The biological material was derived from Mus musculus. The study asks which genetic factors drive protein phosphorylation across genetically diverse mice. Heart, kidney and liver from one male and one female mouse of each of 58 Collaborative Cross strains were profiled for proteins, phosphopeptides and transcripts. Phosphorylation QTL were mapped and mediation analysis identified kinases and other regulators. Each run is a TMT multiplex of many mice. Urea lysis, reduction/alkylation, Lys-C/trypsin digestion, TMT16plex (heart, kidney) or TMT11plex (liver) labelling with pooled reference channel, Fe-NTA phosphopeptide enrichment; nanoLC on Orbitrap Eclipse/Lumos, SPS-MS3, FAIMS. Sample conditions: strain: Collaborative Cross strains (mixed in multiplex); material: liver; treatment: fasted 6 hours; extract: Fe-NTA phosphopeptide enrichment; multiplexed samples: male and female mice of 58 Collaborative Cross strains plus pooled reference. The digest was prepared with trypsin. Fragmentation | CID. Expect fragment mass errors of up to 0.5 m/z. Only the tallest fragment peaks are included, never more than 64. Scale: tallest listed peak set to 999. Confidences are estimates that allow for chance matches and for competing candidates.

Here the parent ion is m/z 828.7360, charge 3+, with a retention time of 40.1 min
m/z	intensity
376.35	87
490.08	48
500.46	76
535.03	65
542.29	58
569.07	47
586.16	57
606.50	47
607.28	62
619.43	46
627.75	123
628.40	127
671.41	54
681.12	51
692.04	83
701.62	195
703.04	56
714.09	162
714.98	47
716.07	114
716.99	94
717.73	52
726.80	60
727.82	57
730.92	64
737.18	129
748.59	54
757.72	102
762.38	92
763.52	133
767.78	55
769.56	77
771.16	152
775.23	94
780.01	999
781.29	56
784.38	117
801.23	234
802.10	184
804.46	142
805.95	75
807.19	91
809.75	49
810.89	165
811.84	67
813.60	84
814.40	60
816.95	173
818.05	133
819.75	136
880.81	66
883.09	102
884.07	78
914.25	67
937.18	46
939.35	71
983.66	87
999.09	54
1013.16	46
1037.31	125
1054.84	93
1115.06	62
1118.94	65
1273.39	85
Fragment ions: {"716.07": "y4+", "883.09": "y5+ +S[Phospho]", "586.16": "b4+", "714.09": "b5+ +Q", "999.09": "b8+ +SPT", "701.62": "b12++", "737.18": "b13++ +A", "1054.84": "b18++", "914.25": "y6-H3PO4+", "607.28": "y9-H3PO4++", "627.75": "b11-H2O++", "692.04": "b12-H2O++", "801.23": "b6+ or b14++", "714.98": "b5+ 13C"}
Likeliest peptide: [TMT6plex]-SPTAQSPTSSVEAES[Phospho]PDQK[TMT6plex]
Match confidence: 85%
Runners-up: none
Formula: C95[13C]8H169N24[15N]2O42P
Theoretical neutral mass: 2483.1834 Da
Backbone bonds with an ion: 8 of 18
Stretches of unproven order: S1-A4, S6-T8, S9-E12, P16-Q18